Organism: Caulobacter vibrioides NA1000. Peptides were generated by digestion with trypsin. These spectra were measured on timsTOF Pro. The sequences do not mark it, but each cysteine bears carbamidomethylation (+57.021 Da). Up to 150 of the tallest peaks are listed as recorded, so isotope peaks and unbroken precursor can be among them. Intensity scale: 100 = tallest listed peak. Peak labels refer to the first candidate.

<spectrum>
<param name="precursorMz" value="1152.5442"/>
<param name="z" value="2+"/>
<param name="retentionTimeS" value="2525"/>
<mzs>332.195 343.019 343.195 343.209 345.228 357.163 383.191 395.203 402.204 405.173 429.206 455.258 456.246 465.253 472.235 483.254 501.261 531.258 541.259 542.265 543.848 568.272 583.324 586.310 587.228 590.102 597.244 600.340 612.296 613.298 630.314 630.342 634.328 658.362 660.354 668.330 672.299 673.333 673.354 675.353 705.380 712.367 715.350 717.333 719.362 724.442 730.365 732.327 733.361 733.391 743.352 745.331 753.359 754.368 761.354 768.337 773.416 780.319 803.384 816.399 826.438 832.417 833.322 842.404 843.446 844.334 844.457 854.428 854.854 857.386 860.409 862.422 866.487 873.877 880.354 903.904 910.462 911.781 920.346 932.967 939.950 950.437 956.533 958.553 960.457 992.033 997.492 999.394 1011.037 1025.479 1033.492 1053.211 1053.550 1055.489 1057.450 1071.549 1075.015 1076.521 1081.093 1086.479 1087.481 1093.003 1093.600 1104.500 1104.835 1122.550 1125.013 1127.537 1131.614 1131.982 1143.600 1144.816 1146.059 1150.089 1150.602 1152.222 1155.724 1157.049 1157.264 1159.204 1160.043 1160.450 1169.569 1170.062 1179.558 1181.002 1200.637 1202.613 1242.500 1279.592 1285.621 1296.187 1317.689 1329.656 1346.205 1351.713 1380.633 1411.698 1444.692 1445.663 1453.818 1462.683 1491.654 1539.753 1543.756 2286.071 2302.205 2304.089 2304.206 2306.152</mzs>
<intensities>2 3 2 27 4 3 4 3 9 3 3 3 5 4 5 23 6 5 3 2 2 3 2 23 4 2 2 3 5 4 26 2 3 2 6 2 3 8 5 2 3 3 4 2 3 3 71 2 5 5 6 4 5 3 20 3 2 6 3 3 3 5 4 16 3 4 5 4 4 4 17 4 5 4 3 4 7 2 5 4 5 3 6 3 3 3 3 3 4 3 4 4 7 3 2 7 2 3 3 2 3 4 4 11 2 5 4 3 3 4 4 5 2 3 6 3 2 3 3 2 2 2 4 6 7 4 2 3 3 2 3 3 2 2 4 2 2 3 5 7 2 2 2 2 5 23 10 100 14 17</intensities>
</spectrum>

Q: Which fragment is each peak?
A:
| m/z | ion |
|---|---|
| 343.209 | y3+ +PAR |
| 586.310 | y5+ +GW |
| 673.333 | y6+ +S |
| 730.365 | y7+ +G |
| 843.446 | y8+ +I |
| 956.533 | y9+ +L |
| 1071.549 | y10+ +D |
| 1329.656 | y12+ +EE |
| 1444.692 | y13+ +D |
| 1543.756 | y14+ +V |
| 402.204 | b5+ |
| 501.261 | b6+ +V |
| 630.314 | b7+ +E |
| 761.354 | b8+ +M |
| 860.409 | b9+ +V |
| 1104.500 | b11+ +DE |
| 712.367 | y7-H2O+ |
| 826.438 | y8-NH3+ |
| 1053.550 | y10-H2O+ |
| 483.254 | b6-H2O+ |
| 612.296 | b7-H2O+ |
| 743.352 | b8-H2O+ |
| 842.404 | b9-H2O+ |
| 1086.479 | b11-H2O+ |
| 733.361 | a8+ |
| 2304.089 | precursor+ |
| 613.298 | b7-H2O+ M+1 |

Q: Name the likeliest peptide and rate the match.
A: ASAATVEMVDEEDLIGSGWPAR
P(correct): 99%

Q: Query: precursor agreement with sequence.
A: Calculated m/z 1152.5443 implies an error of -0.1 ppm.

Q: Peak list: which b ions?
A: b5, b6, b7, b8, b9 and b11.

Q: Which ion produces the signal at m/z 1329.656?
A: It is y12+ at m/z 1329.656: the last 12 residues (EEDLIGSGWPAR), charge 1+.